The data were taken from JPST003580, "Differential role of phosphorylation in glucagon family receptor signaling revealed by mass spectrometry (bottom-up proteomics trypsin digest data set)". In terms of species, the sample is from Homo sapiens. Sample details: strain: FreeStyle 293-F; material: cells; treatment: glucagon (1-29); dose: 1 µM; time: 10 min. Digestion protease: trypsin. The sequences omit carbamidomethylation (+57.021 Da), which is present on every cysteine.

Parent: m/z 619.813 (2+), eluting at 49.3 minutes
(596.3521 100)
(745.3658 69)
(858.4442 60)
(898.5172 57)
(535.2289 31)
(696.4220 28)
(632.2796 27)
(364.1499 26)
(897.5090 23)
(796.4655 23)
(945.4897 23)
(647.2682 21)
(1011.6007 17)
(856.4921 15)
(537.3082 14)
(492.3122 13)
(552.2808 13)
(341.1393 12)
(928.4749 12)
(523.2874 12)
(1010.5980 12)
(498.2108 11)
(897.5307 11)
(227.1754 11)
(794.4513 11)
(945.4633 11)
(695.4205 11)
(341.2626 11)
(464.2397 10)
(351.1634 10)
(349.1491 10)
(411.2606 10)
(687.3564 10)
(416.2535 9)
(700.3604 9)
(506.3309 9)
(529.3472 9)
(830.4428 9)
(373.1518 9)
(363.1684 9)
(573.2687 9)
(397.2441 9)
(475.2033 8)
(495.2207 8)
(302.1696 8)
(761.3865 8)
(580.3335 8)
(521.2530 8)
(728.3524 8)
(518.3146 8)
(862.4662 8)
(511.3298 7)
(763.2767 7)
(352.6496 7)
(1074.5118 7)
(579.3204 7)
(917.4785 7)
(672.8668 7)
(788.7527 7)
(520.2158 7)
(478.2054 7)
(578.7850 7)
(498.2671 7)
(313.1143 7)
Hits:
#1 GHPQDPLLSQF, probability 0.98
Elemental formula: C56H83N15O17
Share of listed intensity explained: 28%
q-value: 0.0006
Protein match: Gem-associated protein 4 (GEMIN4, P57678)
Taxon: Homo sapiens
Neutral mass: 1237.611 Da
Peaks accounted for:
m/z 745.3658: b7+
m/z 858.4442: b8+
m/z 535.2289: b5+
m/z 632.2796: b6+
m/z 364.1499: y3-NH3+
m/z 945.4897: b9+
m/z 464.2397: b9-H2O++
m/z 411.2606: internal-PLLS
m/z 363.1684: y3-H2O+
m/z 478.2054: internal-HPQD